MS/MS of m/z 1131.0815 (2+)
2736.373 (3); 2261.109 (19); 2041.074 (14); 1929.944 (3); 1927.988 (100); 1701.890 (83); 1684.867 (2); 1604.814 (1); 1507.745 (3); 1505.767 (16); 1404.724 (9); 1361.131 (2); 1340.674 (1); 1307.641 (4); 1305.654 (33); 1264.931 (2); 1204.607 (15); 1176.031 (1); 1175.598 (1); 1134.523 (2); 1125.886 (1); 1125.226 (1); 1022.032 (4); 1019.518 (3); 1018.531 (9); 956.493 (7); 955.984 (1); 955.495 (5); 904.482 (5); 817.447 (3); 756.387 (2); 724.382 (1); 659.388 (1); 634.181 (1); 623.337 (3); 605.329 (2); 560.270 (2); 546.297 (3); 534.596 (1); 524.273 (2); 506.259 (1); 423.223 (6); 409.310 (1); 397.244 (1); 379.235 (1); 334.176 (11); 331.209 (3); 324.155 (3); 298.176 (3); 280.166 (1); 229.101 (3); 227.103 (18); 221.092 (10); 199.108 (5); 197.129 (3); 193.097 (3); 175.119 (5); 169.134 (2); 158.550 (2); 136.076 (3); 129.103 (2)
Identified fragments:
136.076	imm(Y)
169.134	int(PV-CO)
175.119	y1
193.097	a2
197.129	int(PV)
199.108	int(PE-CO)
221.092	b2
227.103	int(PE)
280.166	int(PVT-H2O)
298.176	int(PVT)
324.155	int(PEP)
331.209	y3
334.176	b3
397.244	int(PVTV)
423.223	int(PEPV)
524.273	int(PEPVT)
546.297	y5
560.270	b5
623.337	int(PEPVTV)
659.388	y6
756.387	b7
817.447	y8
904.482	y9
955.495	y18-H2O++
955.984	y18-NH3++
1018.531	y10
1204.607	y11
1305.654	y12
1404.724	y13
1505.767	y14
1684.867	y16-NH3
1701.890	y16
1927.988	y18
2041.074	y19
Rank 1: GYLPEPVTVTWNSGTLTNGVR, probability 99%
Formula: C101H157N27O32 | Precursor error: -0.2 ppm | Explained intensity: 84% | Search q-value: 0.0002 | Residues whose order the peaks leave open: G1-Y2, P4-E5, P6-V7, G14-T15, T17-N18, G19-V20

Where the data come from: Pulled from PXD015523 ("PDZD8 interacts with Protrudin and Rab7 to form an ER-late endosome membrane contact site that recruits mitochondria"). Sample source (organism): Homo sapiens. The digest was prepared with trypsin. These spectra were measured on Q Exactive Plus. Where isotope peaks gave a fragment's charge, it was converted to its singly charged m/z.